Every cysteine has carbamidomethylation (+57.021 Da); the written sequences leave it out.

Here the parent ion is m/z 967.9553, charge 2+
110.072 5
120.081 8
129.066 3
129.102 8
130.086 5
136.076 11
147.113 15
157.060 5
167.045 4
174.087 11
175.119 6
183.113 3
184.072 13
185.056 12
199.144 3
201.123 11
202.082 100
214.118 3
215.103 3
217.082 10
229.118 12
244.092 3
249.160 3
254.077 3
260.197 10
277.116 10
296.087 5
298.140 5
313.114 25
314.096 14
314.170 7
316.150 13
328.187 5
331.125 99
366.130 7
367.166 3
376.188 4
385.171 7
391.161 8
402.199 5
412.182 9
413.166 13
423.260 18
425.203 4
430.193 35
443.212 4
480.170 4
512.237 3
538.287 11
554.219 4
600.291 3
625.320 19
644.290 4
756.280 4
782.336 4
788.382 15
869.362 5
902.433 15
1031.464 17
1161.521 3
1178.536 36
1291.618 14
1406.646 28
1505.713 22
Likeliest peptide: NSEVVDIFENYSDYLK
Match probability: 99%
Next best: n/a
PTMs: none
Elemental formula: C87H127N19O31
Precursor error: +0.8 ppm
Intensity explained: 90%
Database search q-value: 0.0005
Neutral mass: 1933.896 Da
Fragment annotation: {"imm F": 120.081, "y1-H2O": 129.102, "y1-NH3": 130.086, "imm Y": 136.076, "y1": 147.113, "a2": 174.087, "b2-H2O": 184.072, "b2-NH3": 185.056, "int VV": 199.144, "int EV-CO": 201.123, "b2": 202.082, "int VD": 215.103, "int SE": 217.082, "int EV": 229.118, "int EN": 244.092, "y2": 260.197, "int FE": 277.116, "int SEV-H2O": 298.140, "b3-H2O": 313.114, "b3-NH3": 314.096, "int VVD": 314.170, "int SEV": 316.150, "int EVV": 328.187, "b3": 331.125, "int YSD": 366.130, "int DIF": 376.188, "int FEN": 391.161, "a4": 402.199, "b4-H2O": 412.182, "b4-NH3": 413.166, "y3": 423.260, "b4": 430.193, "int EVVD": 443.212, "int NYSD": 480.170, "b5-NH3": 512.237, "y4": 538.287, "y5": 625.320, "b6": 644.290, "y6": 788.382, "y7": 902.433, "y8": 1031.464, "y9": 1178.536, "y10": 1291.618, "y11": 1406.646, "y12": 1505.713}

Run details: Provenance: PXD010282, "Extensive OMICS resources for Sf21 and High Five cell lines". The study covers Spodoptera frugiperda and Trichoplusia ni. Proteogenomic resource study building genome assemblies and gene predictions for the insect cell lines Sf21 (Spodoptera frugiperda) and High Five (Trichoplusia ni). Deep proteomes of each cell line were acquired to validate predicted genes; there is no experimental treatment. Conditions of this sample: strain: Sf21; material: cells; extract: tryptic peptides, high pH reversed-phase prefractionated; method: MaxQuant Andromeda peak list, HCD FTMS. The digesting enzyme was trypsin. Processing: isotope clusters collapsed and converted to charge 1; other peaks left as measured.